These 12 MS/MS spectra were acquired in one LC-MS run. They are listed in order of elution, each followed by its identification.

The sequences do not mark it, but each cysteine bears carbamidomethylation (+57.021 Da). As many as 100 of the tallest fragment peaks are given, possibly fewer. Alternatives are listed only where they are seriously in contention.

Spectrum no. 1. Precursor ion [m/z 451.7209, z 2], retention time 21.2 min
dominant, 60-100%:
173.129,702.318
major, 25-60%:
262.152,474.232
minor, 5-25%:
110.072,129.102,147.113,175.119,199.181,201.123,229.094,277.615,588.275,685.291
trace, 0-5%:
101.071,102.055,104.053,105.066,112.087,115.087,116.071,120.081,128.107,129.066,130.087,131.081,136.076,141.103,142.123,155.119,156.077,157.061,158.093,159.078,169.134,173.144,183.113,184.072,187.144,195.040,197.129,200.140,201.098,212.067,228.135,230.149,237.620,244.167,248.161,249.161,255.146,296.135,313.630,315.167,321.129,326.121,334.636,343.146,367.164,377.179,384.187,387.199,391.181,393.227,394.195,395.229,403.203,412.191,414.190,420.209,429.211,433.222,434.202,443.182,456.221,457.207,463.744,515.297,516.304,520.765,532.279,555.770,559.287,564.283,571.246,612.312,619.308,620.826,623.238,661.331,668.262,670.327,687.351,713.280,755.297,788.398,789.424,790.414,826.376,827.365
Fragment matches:
mz,ion
175.119,y(1) +R
262.152,y(2) +S
377.179,y(3) +D
474.232,y(4) +P
237.620,y(4)^2+
588.275,y(5) +N
702.318,y(6) +N
201.123,b(2) +SI
315.167,b(3) +N
429.211,b(4) +N
158.093,y(1)-17
456.221,y(4)-18
457.207,y(4)-17
571.246,y(5)-17
685.291,y(6)-17
343.146,y(6)-17^2+
183.113,b(2)-18
173.129,a(2)
200.140,internal IN-28
201.098,internal NN-28
228.135,internal IN
229.094,internal NN
112.087,R-17 immonium
Sequence: SINNPDSR
ID confidence: near certain

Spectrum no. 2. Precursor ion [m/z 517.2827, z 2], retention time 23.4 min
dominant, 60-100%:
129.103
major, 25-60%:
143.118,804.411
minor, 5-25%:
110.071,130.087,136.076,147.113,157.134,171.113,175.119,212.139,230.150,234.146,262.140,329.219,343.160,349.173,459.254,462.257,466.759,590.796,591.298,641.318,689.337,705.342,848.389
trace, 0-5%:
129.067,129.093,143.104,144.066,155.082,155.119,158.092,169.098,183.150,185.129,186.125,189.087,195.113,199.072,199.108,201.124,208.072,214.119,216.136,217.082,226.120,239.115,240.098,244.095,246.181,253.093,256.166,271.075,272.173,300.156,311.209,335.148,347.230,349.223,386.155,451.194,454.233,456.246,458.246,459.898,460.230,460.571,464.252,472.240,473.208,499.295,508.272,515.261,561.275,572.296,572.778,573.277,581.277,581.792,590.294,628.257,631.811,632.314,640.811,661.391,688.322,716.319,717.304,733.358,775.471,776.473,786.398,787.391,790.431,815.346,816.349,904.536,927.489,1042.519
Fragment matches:
mz,ion
147.113,y(1) +K
262.140,y(2) +D
349.173,y(3) +S
462.257,y(4) +L
591.298,y(5) +E
705.342,y(6) +N
804.411,y(7) +V
466.759,y(8)^2+ +K
230.150,b(2) +TK
329.219,b(3) +V
129.103,y(1)-18
130.087,y(1)-17
688.322,y(6)-17
786.398,y(7)-18
787.391,y(7)-17
458.246,y(8)-17^2+
212.139,b(2)-18
311.209,b(3)-18
508.272,precursor-18^2+
343.160,internal VNE
456.246,internal VNEL
Sequence: TKVNELSDK
ID confidence: near certain
Probably mixed in: GLPTHDHEGKELSK (3+), giving b(2) 171.113, y(2) 234.146, y(3) 347.230, y(6) 661.391, y(7) 790.431, y(8) 927.489, y(9) 1042.519

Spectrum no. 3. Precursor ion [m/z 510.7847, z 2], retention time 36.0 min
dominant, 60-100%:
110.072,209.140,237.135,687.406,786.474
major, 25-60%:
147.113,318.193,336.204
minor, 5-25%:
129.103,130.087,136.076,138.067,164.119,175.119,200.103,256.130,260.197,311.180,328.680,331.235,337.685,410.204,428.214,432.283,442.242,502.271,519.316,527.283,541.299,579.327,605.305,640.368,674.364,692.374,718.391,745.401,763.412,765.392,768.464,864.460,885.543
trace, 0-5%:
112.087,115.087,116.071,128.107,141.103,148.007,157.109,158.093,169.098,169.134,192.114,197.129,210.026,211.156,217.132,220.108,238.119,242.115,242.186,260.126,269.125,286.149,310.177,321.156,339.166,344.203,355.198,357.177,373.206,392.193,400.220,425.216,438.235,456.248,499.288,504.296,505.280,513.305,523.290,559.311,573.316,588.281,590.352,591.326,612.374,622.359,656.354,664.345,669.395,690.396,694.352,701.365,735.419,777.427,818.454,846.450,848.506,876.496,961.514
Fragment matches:
mz,ion
175.119,y(1) +R
579.327,y(4) +YIQ
694.352,y(5) +D
765.392,y(6) +A
864.460,y(7) +V
442.242,b(4)
605.305,b(5) +Y
718.391,b(6) +I
846.450,b(7) +Q
157.109,y(1)-18
158.093,y(1)-17
286.149,y(2)-17
339.166,y(5)-17^2+
425.216,b(4)-17
588.281,b(5)-17
701.365,b(6)-17
690.396,a(6)
818.454,a(7)
502.271,precursor-17^2+
112.087,R-17 immonium
136.076,Y immonium
Sequence: RVADYIQR
ID confidence: very likely

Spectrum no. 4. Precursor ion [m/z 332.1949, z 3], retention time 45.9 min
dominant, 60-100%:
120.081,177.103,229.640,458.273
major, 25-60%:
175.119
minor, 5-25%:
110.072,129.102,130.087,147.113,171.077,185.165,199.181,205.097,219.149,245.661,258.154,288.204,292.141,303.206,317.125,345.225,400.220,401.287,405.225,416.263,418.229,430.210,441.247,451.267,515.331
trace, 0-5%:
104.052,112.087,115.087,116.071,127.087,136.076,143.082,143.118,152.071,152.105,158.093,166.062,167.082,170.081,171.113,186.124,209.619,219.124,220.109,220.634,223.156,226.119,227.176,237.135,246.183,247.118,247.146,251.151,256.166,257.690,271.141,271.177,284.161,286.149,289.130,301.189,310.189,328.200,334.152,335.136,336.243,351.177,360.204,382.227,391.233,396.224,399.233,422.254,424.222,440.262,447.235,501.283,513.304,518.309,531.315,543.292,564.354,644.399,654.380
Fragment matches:
mz,ion
147.113,y(1) +K
246.183,y(2) +V
303.206,y(3) +G
152.105,y(3)^2+
418.229,y(4) +D
209.619,y(4)^2+
531.315,y(5) +I
644.399,y(6) +I
391.233,y(7)^2+ +H
351.177,b(3) +NVH
129.102,y(1)-18
130.087,y(1)-17
400.220,y(4)-18
513.304,y(5)-18
382.227,y(7)-18^2+
334.152,b(3)-17
447.235,b(4)-17
186.124,a(2)
110.072,H immonium
Sequence: NVHIIDGVK
ID confidence: very likely

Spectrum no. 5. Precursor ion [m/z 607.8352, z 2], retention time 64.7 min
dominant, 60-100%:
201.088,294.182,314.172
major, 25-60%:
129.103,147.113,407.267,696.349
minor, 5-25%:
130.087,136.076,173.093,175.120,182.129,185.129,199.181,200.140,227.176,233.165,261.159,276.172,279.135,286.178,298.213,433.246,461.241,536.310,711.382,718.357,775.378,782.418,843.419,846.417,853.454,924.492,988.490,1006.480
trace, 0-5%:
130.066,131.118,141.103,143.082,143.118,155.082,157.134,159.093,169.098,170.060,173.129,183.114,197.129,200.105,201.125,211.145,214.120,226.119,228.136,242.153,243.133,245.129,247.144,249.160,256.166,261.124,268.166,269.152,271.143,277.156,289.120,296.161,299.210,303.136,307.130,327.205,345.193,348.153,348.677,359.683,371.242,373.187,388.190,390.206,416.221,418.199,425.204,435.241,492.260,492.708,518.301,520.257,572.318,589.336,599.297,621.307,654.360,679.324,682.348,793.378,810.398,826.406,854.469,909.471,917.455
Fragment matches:
mz,ion
175.120,y(1) +R
435.241,y(3) +M[+15.9949]L
621.307,y(5) +AD
718.357,y(6) +P
359.683,y(6)^2+
775.378,y(7) +G
388.190,y(7)^2+
846.417,y(8) +A
917.455,y(9) +A
988.490,y(10) +A
227.176,b(2) +LL
298.213,b(3) +A
371.242,y(3)-64
654.360,y(6)-64
711.382,y(7)-64
782.418,y(8)-64
853.454,y(9)-64
924.492,y(10)-64
199.181,a(2)
Sequence: LLAAAGPADM[+15.9949]LR
ID confidence: very likely

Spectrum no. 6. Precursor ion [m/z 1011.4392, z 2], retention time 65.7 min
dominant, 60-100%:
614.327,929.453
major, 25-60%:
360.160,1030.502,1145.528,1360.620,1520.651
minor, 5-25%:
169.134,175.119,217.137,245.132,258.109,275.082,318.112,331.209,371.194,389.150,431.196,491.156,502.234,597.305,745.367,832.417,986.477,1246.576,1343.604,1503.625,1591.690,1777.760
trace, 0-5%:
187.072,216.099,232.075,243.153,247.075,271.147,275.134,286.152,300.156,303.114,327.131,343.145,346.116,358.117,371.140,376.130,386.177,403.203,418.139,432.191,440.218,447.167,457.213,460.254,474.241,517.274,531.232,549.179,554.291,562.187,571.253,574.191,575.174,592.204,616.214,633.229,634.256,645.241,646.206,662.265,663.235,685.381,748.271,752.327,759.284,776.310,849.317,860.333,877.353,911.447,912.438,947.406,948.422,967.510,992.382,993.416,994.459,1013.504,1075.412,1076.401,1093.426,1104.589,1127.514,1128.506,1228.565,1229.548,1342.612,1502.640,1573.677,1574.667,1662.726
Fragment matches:
mz,ion
175.119,y(1) +R
331.209,y(3) +GV
460.254,y(4) +E
517.274,y(5) +G
614.327,y(6) +P
745.367,y(7) +M
929.453,y(9) +PS
1030.502,y(10) +T
1145.528,y(11) +D
1246.576,y(12) +T
1360.620,y(13) +N
1520.651,y(14) +C
1591.690,y(15) +A
1662.726,y(16) +A
1777.760,y(17) +D
245.132,b(2) +IM
360.160,b(3) +D
431.196,b(4) +A
502.234,b(5) +A
662.265,b(6) +C
776.310,b(7) +N
877.353,b(8) +T
992.382,b(9) +D
1093.426,b(10) +T
597.305,y(6)-17
911.447,y(9)-18
1127.514,y(11)-18
1128.506,y(11)-17
1228.565,y(12)-18
1229.548,y(12)-17
1342.612,y(13)-18
1343.604,y(13)-17
1502.640,y(14)-18
1503.625,y(14)-17
1573.677,y(15)-18
1574.667,y(15)-17
759.284,b(7)-17
860.333,b(8)-17
1075.412,b(10)-18
1076.401,b(10)-17
217.137,a(2)
403.203,a(4)
474.241,a(5)
187.072,internal DA
216.099,internal NT
232.075,internal AC
247.075,internal MD
258.109,internal DAA
275.082,internal CN
303.114,internal AAC
318.112,internal MDA
346.116,internal ACN
358.117,internal CNT-18
376.130,internal CNT
389.150,internal MDAA
418.139,internal DAAC
440.218,internal PGEGV
447.167,internal ACNT
491.156,internal CNTD
Sequence: IMDAACNTDTPSMPGEGVR
ID confidence: near certain

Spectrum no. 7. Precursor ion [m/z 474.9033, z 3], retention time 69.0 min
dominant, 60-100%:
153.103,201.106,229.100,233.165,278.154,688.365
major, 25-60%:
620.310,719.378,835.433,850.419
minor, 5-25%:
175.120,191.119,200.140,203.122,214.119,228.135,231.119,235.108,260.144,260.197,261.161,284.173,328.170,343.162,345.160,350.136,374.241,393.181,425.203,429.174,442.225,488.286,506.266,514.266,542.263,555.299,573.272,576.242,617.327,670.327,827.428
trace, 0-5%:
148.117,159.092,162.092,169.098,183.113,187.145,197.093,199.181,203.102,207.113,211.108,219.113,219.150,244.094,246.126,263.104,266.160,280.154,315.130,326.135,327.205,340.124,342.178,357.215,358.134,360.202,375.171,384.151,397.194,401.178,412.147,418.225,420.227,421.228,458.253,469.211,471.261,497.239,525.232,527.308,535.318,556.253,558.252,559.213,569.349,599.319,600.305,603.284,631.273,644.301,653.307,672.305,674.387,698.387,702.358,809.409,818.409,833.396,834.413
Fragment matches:
mz,ion
284.173,y(2) +HK
569.349,y(5) +TAL
698.387,y(6) +E
827.428,y(7) +E
235.108,b(2) +FS
350.136,b(3) +D
266.160,y(2)-18
207.113,a(2)
Sequence: FSDFVEETALHK
ID confidence: very likely

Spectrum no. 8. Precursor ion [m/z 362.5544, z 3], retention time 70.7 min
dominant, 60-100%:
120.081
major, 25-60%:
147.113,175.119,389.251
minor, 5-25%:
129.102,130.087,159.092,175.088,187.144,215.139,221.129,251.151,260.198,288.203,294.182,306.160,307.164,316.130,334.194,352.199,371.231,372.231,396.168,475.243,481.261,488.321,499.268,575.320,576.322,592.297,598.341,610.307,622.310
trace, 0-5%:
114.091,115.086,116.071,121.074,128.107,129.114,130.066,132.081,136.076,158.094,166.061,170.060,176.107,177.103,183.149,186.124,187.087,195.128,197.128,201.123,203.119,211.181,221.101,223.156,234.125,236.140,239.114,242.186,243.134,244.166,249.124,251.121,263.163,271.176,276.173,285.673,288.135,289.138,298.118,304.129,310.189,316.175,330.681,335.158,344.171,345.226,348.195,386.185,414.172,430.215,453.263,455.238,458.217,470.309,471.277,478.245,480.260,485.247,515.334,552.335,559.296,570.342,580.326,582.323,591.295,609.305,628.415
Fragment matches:
mz,ion
175.119,y(1) +R
288.203,y(2) +L
389.251,y(3) +T
195.128,y(3)^2+
488.321,y(4) +V
251.151,b(2) +LH
352.199,b(3) +T
499.268,b(4) +F
598.341,b(5) +V
158.094,y(1)-17
271.176,y(2)-17
186.124,y(3)-18^2+
470.309,y(4)-18
481.261,b(4)-18
580.326,b(5)-18
223.156,a(2)
570.342,a(5)
187.144,internal TL-28
197.128,internal TL-18
201.123,internal VT
215.139,internal TL
221.101,internal HT-18
221.129,internal TF-28
239.114,internal HT
249.124,internal TF
348.195,internal TFV
386.185,internal HTF
120.081,F immonium
129.114,R immonium
Sequence: LHTFVVTLR
ID confidence: near certain

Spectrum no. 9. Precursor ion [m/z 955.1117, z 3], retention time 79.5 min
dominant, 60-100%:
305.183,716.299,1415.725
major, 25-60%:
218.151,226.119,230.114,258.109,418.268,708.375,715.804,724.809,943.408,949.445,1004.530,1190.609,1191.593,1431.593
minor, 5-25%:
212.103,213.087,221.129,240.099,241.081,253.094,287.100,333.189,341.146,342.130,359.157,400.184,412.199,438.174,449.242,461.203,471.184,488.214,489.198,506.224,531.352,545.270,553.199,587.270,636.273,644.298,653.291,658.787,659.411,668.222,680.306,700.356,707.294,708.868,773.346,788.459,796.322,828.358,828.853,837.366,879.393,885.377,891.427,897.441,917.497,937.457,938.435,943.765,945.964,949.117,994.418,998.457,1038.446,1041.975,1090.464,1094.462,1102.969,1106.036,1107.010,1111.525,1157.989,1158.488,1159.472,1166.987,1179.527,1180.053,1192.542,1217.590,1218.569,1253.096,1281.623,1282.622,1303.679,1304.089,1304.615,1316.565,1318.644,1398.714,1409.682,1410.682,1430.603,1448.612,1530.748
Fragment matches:
mz,ion
218.151,y(2) +AK
305.183,y(3) +S
418.268,y(4) +I
531.352,y(5) +I
659.411,y(6) +Q
788.459,y(7) +E
917.497,y(8) +E
1004.530,y(9) +S
1190.609,y(10) +W
1415.725,y(12) +PQ
1530.748,y(13) +D
891.427,y(15)^2+ +NH
1041.975,y(18)^2+ +DDA
1253.096,y(21)^2+ +FFK
258.109,b(2) +QE
359.157,b(3) +T
506.224,b(4) +F
653.291,b(5) +F
1448.612,b(12)
724.809,b(12)^2+
837.366,b(14)^2+ +PQ
1038.446,b(17)^2+ +WSE
1102.969,b(18)^2+ +E
1166.987,b(19)^2+ +Q
240.099,b(2)-18
241.081,b(2)-17
341.146,b(3)-18
342.130,b(3)-17
488.214,b(4)-18
489.198,b(4)-17
636.273,b(5)-17
879.393,b(7)-17
994.418,b(8)-17
1316.565,b(11)-17
658.787,b(11)-17^2+
1430.603,b(12)-18
1431.593,b(12)-17
715.804,b(12)-18^2+
716.299,b(12)-17^2+
828.358,b(14)-18^2+
828.853,b(14)-17^2+
1157.989,b(19)-18^2+
1158.488,b(19)-17^2+
230.114,a(2)
949.117,precursor-18^3+
949.445,precursor-17^3+
213.087,internal DP
226.119,internal PQ
253.094,internal HD
412.199,internal PQW
438.174,internal DANH
Sequence: QETFFKDDANHDPQWSEEQIISAK
ID confidence: near certain
Probably mixed in: NGDLVQGSYSLVEPDGTR (2+), giving b(3) 287.100, y(3) 333.189, b(4) 400.184, y(5) 545.270

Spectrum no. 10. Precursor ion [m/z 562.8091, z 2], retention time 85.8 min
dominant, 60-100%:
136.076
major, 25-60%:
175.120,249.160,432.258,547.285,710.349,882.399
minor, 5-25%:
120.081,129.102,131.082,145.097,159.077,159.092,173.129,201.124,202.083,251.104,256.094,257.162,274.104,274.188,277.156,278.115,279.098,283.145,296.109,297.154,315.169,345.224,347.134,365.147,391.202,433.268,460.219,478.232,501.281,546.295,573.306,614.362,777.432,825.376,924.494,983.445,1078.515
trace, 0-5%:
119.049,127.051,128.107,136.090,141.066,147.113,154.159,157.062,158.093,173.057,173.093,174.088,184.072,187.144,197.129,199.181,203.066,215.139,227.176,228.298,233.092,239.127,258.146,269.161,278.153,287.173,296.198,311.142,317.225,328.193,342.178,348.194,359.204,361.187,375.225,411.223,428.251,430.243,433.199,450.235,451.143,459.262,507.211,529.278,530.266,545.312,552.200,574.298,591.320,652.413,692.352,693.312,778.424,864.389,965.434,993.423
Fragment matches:
mz,ion
175.120,y(1) +R
359.204,y(3) +PS
430.243,y(4) +A
501.281,y(5) +A
614.362,y(6) +L
777.432,y(7) +Y
924.494,y(8) +F
201.124,b(2) +SI
348.194,b(3) +F
158.093,y(1)-17
342.178,y(3)-17
173.129,a(2)
120.081,F immonium
136.076,Y immonium
Sequence: SIFYLAAPSR
ID confidence: near certain
Probably mixed in: LYNSILTGDYDSAVR (3+), giving y(2) 274.188, b(2) 277.156, y(3) 345.224, b(3) 391.202, y(4) 432.258, b(4) 478.232, y(5) 547.285, b(5) 591.320, y(6) 710.349, y(7) 825.376, y(8) 882.399, y(9) 983.445

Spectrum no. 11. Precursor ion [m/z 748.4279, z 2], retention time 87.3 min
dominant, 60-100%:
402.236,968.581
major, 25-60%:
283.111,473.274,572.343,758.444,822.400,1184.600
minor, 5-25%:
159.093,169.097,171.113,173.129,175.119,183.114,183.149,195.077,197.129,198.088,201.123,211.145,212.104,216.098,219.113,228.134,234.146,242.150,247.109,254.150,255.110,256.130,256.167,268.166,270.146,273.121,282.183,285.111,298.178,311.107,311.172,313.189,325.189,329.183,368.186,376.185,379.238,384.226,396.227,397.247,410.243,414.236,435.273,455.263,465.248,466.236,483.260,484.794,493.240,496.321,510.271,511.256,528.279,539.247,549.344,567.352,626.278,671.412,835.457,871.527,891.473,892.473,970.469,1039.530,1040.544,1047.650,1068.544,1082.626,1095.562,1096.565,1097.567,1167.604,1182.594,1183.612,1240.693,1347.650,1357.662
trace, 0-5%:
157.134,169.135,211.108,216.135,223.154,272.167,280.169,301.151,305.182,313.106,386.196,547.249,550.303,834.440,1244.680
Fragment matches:
mz,ion
234.146,y(2) +SK
305.182,y(3) +A
402.236,y(4) +P
473.274,y(5) +A
572.343,y(6) +V
671.412,y(7) +V
758.444,y(8) +S
871.527,y(9) +L
968.581,y(10) +P
484.794,y(10)^2+
1082.626,y(11) +N
1240.693,y(13) +GT
256.167,b(3) +AAL
313.189,b(4) +G
414.236,b(5) +T
528.279,b(6) +N
216.135,y(2)-18
384.226,y(4)-18
455.263,y(5)-18
396.227,b(5)-18
510.271,b(6)-18
511.256,b(6)-17
169.097,internal AP
171.113,internal LG
173.129,internal LS-28
183.114,internal LS-18
183.149,internal PL-28
198.088,internal TN-18
201.123,internal LS
211.145,internal PL
212.104,internal NP
216.098,internal TN
242.150,internal ALG
255.110,internal GTN-18
256.130,internal PAS
268.166,internal VAP
273.121,internal GTN
280.169,internal PLS-18
298.178,internal PLS
325.189,internal NPL
397.247,internal PLSV
567.352,internal PLSVVA
Sequence: AALGTNPLSVVAPASK
ID confidence: near certain
Probably mixed in: M[+15.9949]YSGFGGQVDFIR (2+), giving y(1) 175.119, b(2) 311.107, y(3) 435.273, y(4) 550.303, y(8) 891.473, y(10) 1095.562, y(11) 1182.594

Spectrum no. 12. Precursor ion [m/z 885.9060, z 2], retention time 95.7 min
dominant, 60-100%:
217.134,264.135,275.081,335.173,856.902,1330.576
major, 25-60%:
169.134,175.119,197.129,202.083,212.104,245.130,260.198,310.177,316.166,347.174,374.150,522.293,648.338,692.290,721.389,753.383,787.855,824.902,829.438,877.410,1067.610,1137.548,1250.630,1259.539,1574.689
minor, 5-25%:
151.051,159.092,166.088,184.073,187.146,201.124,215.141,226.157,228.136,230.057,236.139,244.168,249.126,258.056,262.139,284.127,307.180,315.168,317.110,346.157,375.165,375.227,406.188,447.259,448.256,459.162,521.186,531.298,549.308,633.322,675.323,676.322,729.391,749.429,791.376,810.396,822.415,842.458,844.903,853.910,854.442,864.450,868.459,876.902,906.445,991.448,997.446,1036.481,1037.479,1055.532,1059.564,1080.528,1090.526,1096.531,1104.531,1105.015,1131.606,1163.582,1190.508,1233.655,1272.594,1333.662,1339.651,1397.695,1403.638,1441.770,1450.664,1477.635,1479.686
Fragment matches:
mz,ion
260.198,y(2) +LK
375.227,y(3) +D
522.293,y(4) +F
749.429,y(6) +NI
864.450,y(7) +D
1080.528,y(9) +SE
1137.548,y(10) +G
1250.630,y(11) +L
275.081,b(2) +CN
374.150,b(3) +V
521.186,b(4) +M[+15.9949]
1333.662,y(12)-64
258.056,b(2)-17
346.157,a(3)
853.910,precursor-64^2+
876.902,precursor-18^2+
877.410,precursor-18^2+ M+1
Sequence: CNVM[+15.9949]LGSEDNIFDLK
ID confidence: near certain

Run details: This sample is of Bombyx mori origin. Peptides were produced with trypsin as the protease. The instrument in this experiment was Orbitrap Exploris 480; ions were fragmented by HCD.